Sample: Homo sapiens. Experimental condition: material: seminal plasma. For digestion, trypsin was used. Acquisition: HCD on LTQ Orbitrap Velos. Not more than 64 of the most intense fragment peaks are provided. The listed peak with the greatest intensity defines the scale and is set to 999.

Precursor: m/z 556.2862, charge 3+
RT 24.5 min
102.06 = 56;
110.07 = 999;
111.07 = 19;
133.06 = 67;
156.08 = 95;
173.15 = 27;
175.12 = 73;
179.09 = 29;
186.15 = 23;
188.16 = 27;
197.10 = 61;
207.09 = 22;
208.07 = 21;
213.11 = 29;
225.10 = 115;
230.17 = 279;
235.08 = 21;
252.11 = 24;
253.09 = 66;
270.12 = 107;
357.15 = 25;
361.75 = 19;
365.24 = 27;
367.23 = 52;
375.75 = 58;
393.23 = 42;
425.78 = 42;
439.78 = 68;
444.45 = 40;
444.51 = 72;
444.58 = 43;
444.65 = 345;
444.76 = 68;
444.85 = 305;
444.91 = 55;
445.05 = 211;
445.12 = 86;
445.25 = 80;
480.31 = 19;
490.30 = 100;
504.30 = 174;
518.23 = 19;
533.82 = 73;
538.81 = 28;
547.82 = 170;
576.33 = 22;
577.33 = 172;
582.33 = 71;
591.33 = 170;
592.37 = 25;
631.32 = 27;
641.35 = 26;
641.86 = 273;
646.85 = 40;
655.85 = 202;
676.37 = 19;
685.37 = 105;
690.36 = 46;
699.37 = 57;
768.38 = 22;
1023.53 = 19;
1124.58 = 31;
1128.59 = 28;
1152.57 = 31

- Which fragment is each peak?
  133.06 y1 +N | 270.12 y2 +H | 357.15 y3 +S | 393.23 b1 +(+229.16)-Y | 375.75 b2²⁺ +K(+229.16) | 439.78 b3²⁺ +Q | 504.30 b4²⁺ +E | 547.82 b5²⁺ +S | 591.33 b6²⁺ +S | 655.85 b7²⁺ +E | 699.37 b8²⁺ +S | 252.11 y2-H2O | 253.09 y2-NH3 | 538.81 b5-H2O²⁺ | 582.33 b6-H2O²⁺ | 646.85 b7-H2O²⁺ | 690.36 b8-H2O²⁺ | 365.24 a1 | 197.10 int SH-CO | 207.09 int SH-H2O | 225.10 int SH | 102.06 imm. E | 110.07 imm. H | 230.17 tag ion

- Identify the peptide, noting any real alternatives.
  1. (+229.16)-YK(+229.16)QESSESHN (0.99)

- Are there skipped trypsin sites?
  The sequence shows 1: after K2.